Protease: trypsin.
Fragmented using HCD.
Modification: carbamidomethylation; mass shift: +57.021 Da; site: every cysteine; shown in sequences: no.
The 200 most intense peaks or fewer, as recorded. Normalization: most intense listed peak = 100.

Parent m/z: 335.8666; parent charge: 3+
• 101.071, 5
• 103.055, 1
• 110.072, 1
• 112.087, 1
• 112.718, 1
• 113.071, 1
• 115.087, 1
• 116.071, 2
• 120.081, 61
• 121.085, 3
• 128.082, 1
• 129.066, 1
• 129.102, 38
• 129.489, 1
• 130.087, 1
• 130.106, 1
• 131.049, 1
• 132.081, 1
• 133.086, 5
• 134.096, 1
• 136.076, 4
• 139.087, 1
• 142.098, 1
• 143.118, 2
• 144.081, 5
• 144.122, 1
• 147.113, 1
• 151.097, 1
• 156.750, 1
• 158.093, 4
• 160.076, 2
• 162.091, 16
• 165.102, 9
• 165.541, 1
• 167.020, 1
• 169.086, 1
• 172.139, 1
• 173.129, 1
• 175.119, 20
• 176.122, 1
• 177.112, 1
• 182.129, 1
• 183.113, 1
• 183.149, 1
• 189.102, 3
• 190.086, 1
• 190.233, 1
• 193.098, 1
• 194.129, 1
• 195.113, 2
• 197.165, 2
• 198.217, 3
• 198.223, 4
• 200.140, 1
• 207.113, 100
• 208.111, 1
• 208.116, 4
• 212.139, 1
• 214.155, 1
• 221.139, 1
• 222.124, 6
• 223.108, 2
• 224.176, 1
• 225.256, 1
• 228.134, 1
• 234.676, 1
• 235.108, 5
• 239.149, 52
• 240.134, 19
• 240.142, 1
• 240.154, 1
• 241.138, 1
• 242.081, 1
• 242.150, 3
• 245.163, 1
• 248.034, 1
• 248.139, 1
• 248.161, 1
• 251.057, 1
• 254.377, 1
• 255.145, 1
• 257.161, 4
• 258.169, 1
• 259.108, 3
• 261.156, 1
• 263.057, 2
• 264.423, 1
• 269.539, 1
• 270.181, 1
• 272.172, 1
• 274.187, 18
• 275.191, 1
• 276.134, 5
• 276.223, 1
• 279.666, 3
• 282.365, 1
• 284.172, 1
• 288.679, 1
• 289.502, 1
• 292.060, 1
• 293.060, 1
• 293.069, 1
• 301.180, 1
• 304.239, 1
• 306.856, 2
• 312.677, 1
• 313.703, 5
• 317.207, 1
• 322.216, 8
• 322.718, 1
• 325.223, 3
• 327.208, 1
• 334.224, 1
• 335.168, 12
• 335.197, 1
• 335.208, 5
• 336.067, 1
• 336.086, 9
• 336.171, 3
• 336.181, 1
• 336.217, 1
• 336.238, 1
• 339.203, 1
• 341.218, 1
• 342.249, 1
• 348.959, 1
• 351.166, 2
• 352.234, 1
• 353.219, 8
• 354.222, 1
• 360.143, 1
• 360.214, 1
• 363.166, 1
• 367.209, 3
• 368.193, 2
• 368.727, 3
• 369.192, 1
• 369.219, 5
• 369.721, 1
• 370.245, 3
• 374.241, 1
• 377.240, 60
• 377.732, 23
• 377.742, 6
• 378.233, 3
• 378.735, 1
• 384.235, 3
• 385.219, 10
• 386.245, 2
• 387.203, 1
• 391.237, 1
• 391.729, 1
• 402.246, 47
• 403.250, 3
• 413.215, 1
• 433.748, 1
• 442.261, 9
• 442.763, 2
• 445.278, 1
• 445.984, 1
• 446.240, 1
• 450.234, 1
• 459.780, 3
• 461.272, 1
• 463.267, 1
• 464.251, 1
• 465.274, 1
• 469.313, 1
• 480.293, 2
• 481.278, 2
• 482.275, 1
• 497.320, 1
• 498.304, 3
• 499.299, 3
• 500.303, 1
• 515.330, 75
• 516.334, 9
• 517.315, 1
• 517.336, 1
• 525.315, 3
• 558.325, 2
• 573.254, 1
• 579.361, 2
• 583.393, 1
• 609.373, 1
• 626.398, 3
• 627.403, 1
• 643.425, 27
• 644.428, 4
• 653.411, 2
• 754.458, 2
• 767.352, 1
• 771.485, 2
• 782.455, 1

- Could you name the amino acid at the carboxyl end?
  Arginine, i.e. R.

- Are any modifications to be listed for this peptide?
  None.

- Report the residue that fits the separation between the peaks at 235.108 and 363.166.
  That is a gap of 128.058, so it matches glutamine (Q) (residue mass 128.059).

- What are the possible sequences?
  {"SFQKIQVR": "near certain, 99%"}

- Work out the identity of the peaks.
  a2 (207.113), y4 (515.330), Imm-F (120.081), y3 (402.246), y5 (643.425), y6-17^2 (377.732), y1 (175.119), y2 (274.187), y3-17 (385.219), y4 M+1 (516.334), y5^2 (322.216), Imm-Q (101.071), FQ internal (276.134), y5-17^2 (313.703), b2 (235.108), y1-17 (158.093), y2-17 (257.161), a2 M+1 (208.116), y5 M+1 (644.428), y6-17^2 M+1 (378.233), y4-17 (498.304), y3-18 (384.235), y5-17 (626.398), y3 M+1 (403.250), y7^2 (459.780), IQ internal (242.150), QKI internal (370.245), Imm-F M+1 (121.085), y7^3 (306.856), y6 (771.485), y6^2 (386.245), y6-17 (754.458), QV internal (228.134), Imm-R-17 (112.087), y5^2 M+1 (322.718), y4 M+2 (517.336), y1 M+1 (176.122), y2 M+1 (275.191), b3 (363.166), FQKI internal (517.315), KIQV internal (469.313), y4^2 (258.169), y4-18 (497.320), y5-17 M+1 (627.403), QV-28 internal (200.140), IQV internal (341.218), y6-17^2 M+2 (378.735), IQ-28 internal (214.155), FQ-28 internal (248.139)